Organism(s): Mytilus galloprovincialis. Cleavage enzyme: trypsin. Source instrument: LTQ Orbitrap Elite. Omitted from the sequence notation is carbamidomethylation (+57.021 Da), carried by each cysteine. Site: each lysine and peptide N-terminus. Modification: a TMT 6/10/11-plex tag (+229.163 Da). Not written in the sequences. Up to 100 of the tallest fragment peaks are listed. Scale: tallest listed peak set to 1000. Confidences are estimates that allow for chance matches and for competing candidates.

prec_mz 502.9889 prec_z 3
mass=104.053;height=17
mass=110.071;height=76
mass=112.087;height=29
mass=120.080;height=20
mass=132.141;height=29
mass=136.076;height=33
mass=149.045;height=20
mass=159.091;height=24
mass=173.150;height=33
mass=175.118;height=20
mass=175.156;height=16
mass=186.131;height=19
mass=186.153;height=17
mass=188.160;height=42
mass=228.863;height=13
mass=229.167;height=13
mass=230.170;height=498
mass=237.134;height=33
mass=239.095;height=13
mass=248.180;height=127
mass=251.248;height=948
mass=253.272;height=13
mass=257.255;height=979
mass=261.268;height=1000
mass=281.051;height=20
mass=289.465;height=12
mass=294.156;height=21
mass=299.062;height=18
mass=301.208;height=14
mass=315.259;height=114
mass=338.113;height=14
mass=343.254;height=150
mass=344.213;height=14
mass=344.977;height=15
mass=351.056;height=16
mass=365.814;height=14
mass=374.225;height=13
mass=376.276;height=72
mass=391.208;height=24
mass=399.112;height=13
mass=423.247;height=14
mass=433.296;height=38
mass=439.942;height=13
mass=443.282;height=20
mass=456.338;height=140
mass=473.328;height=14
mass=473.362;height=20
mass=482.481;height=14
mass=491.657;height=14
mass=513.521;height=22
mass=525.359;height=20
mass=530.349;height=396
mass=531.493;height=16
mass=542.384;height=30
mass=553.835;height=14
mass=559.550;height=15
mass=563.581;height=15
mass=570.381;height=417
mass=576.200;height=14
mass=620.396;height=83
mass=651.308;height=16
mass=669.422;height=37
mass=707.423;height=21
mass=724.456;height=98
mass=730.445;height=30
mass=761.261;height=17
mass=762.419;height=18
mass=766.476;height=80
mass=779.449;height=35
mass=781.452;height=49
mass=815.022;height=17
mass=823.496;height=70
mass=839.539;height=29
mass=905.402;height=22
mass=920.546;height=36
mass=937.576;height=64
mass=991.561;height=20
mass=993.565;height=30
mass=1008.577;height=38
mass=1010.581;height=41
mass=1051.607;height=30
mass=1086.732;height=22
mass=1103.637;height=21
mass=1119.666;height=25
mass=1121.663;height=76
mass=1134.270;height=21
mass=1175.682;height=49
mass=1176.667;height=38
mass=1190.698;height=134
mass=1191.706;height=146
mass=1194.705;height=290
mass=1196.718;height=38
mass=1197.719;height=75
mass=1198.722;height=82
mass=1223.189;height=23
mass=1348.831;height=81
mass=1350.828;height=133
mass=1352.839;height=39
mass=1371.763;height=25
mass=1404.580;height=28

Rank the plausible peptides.
LINPGPRPGK
Conf.: confident
Alternatives: none

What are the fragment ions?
{"112.087": "Imm-R-NH3", "230.170": "whole tag", "315.259": "a1", "343.254": "b1", "376.276": "y1", "433.296": "y2", "456.338": "b2", "530.349": "y3", "542.384": "a3", "570.381": "b3", "669.422": "y4-NH3", "707.423": "b5-NH3", "724.456": "b5", "766.476": "y5-NH3", "823.496": "y6-NH3", "920.546": "y7-NH3", "937.576": "y7"}